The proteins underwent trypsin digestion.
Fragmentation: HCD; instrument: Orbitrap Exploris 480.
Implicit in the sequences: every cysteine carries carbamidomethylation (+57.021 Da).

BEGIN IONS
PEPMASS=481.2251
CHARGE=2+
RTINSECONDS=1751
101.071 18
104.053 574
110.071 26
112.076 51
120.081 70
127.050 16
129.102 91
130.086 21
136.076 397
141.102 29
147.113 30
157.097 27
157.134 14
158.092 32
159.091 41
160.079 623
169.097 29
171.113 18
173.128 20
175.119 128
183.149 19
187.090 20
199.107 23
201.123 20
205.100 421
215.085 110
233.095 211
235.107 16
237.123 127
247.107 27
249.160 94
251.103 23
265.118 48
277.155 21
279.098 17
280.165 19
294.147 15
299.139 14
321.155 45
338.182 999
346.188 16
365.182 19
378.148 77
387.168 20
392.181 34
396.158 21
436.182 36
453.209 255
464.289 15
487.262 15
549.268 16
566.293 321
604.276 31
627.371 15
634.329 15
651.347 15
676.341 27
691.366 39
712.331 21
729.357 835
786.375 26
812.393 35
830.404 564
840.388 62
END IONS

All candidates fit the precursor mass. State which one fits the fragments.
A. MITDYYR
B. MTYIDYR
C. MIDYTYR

Pick B, MTYIDYR. How many b and y ions does each candidate match? 3 for A, 9 for B and 3 for C.

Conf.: 0.99
Peak assignments: 175.12 y1, 338.18 y2, 453.21 y3, 566.29 y4, 729.36 y5, 365.18 y5^2, 830.40 y6, 233.10 b2, 396.16 b3, 158.09 y1-NH3, 321.16 y2-NH3, 436.18 y3-NH3, 549.27 y4-NH3, 712.33 y5-NH3, 812.39 y6-H2O, 215.09 b2-H2O, 378.15 b3-H2O, 205.10 a2, 237.12 TY-CO internal, 247.11 TY-H2O internal, 249.16 YI-CO internal, 251.10 DY-CO internal, 265.12 TY internal, 277.16 YI internal, 279.10 DY internal, 392.18 YID internal, 104.05 imm M, 136.08 imm Y